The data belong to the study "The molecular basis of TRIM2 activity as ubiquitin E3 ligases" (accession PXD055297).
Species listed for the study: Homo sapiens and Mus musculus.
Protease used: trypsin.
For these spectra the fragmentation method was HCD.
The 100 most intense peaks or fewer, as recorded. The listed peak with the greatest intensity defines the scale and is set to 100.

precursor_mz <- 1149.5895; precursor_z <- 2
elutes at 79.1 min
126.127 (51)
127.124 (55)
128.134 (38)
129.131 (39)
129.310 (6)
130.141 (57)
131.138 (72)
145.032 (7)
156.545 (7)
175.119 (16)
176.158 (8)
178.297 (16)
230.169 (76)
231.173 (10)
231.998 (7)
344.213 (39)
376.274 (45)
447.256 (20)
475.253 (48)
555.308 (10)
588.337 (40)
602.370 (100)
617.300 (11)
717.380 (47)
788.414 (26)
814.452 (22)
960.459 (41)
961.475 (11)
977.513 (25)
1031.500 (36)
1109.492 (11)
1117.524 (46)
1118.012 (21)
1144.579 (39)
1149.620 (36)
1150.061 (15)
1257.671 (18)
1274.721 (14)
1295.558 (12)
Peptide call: (tmt)-NMIEAGDALIYM(ox)EPEK(tmt)
Confidence in the match: very high, 99%
Mods: a TMT 6/10/11-plex tag on the N-terminus, oxidation on M12 and a TMT 6/10/11-plex tag on K16 | Monoisotopic mass: 2297.1689 Da | Mass error: -1.9 ppm | Explained intensity: 80% | Backbone bonds with an ion: 11 of 15 | Observed mass: 2297.164 Da
Assigned peaks:
m/z 126.127: reporter ion
m/z 127.124: reporter ion
m/z 128.134: reporter ion
m/z 129.131: reporter ion
m/z 130.141: reporter ion
m/z 131.138: reporter ion
m/z 230.169: tag ion
m/z 231.173: tag ion iso1
m/z 344.213: b(1)
m/z 376.274: y(1)
m/z 447.256: a(2)
m/z 475.253: b(2)
m/z 588.337: b(3)
m/z 602.370: y(3)
m/z 717.380: b(4)
m/z 788.414: b(5)
m/z 814.452: y(5)-CH4SO
m/z 960.459: b(7)
m/z 977.513: y(6)-CH4SO
m/z 1031.500: b(8)
m/z 1144.579: b(9)
m/z 1257.671: b(10)
m/z 1274.721: y(9)-CH4SO